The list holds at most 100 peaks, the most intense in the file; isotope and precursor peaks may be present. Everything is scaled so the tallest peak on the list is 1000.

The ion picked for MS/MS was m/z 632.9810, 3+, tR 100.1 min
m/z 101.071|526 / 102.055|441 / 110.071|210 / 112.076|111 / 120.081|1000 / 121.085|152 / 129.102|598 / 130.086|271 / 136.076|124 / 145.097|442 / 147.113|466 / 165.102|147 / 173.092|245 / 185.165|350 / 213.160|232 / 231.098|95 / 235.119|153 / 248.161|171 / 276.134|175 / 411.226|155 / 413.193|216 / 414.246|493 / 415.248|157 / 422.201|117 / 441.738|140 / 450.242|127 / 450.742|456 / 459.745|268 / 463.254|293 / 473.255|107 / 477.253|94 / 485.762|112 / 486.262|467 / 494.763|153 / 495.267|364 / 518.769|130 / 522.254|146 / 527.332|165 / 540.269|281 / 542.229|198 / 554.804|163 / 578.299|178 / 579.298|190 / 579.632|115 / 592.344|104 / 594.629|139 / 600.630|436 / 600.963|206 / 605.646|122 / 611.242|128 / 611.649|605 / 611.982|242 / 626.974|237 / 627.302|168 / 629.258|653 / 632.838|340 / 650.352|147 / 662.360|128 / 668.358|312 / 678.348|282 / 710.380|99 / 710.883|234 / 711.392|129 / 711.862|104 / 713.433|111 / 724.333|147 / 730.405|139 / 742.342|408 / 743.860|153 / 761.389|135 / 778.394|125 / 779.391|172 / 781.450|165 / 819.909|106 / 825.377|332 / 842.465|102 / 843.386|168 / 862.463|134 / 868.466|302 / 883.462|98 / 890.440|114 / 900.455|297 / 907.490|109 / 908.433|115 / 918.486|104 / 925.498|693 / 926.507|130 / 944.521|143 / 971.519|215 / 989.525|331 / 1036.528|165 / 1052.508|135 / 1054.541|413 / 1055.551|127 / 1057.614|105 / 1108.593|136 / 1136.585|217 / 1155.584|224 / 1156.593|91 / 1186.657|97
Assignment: PPM(ox)AESLTEGSLKEYTK (confidence 0.98)
Mods: oxidation on M3 | Molecular formula: C82H133N19O30S | Calculated mass: 1895.9186 Da | Precursor error: +1.3 ppm | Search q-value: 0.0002 | Protein match: Dihydrolipoyllysine-residue succinyltransferase component of 2-oxoglutarate dehydrogenase complex, mitochondrial (KGD2, P19262) | Taxon: Saccharomyces cerevisiae | Peptide ends: one end was not made by the enzyme
Interpreted peaks: 147.113 (y1), 248.161 (y2), 411.226 (y3), 540.269 (y4), 668.358 (y5), 781.450 (y6), 868.466 (y7), 925.498 (y8), 463.254 (y8++), 1054.541 (y9), 1155.584 (y10), 578.299 (y10++), 678.348 (y12++), 778.394 (y14++), 900.455 (y16++), 600.630 (y16+++), 413.193 (b4), 542.229 (b5), 629.258 (b6), 742.342 (b7), 843.386 (b8), 743.860 (b14++), 825.377 (b15++), 129.102 (y1-H2O), 130.086 (y1-NH3), 522.254 (y4-H2O), 650.352 (y5-H2O), 907.490 (y8-H2O), 1036.528 (y9-H2O), 518.769 (y9-H2O++), 611.242 (b6-H2O), 724.333 (b7-H2O), 779.391 (b8-CH4SO), 908.433 (b9-CH4SO), 611.649 (parent-CH4SO+++), 626.974 (parent-H2O+++), 102.055 (immonium E), 136.076 (immonium Y), 600.963 (y16+++ M+1), 611.982 (parent-CH4SO+++ M+1), 926.507 (y8 M+1), 1055.551 (y9 M+1), 1156.593 (y10 M+1)

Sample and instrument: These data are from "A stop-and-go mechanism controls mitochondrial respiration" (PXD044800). This one is from Saccharomyces cerevisiae. The study asks how assembly of respiratory complex IV and ATP synthase (complex V) is coordinated in yeast mitochondria, identifying the protein Mra1 as a brake on complex IV assembly. Mitochondria from wild-type and knockout yeast were analysed by complexome profiling (blue-native gel slices) and by differential label-free proteomics of triplicate mitochondrial preparations. Protein digestion was performed with trypsin. The instrument used was Orbitrap Exploris 480.